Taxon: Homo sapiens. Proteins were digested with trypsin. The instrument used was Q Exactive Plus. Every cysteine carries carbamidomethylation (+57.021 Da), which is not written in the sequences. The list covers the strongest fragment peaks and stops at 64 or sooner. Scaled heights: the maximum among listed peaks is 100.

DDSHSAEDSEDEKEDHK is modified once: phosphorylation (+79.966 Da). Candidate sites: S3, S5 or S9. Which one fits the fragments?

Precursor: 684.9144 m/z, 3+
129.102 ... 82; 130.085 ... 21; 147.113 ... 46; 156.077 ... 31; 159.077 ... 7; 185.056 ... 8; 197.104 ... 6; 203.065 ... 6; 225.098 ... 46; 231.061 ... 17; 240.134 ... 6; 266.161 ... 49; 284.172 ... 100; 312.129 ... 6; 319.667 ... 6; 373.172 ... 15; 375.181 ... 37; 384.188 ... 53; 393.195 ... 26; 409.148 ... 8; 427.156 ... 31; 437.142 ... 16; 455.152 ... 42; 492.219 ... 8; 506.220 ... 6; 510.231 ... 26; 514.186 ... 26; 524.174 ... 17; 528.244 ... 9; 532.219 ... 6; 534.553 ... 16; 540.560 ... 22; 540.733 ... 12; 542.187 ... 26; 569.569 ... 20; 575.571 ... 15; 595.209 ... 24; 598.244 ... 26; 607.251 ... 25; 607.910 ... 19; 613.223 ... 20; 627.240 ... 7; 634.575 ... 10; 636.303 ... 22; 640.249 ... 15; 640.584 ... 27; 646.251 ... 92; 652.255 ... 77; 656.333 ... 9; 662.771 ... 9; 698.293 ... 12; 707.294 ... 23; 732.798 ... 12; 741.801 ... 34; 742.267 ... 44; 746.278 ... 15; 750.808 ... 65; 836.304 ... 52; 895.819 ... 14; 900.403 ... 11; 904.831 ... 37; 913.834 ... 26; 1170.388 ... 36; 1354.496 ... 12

S9 carries the modification: DDSHSAEDS[Phospho]EDEKEDHK. b5 at 542.187, b6 at 613.223 and b7 at 742.267 will fit S9 but will not fit S5. ion(s): b4 at 455.152, b5 at 542.187 and b7 at 742.267 | fits: S9 | does not fit: S3.

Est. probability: 99%
Annotation: 129.10 [y1-H2O], 130.09 [y1-NH3], 147.11 [y1], 159.08 [int SA], 197.10 [int SH-CO], 203.07 [a2], 225.10 [int SH], 231.06 [b2], 266.16 [y2-H2O], 284.17 [y2], 312.13 [int SHS], 319.67 [y5-H2O++], 373.17 [int DEK], 384.19 [y6-H2O++], 393.20 [y6++], 427.16 [a4], 437.14 [b4-H2O], 455.15 [b4], 506.22 [y8-H2O++], 510.23 [y4-H2O], 514.19 [a5], 524.17 [b5-H2O], 528.24 [y4], 542.19 [b5], 595.21 [b6-H2O], 607.25 [y10-H3PO4++], 613.22 [b6], 652.26 [prec-H3PO4+++], 656.33 [y5], 707.29 [y12-H3PO4++], 742.27 [b7], 750.81 [y13-H3PO4++], 836.30 [b15-H3PO4++], 900.40 [y7], 904.83 [b16-H3PO4++], 1170.39 [b11-H3PO4]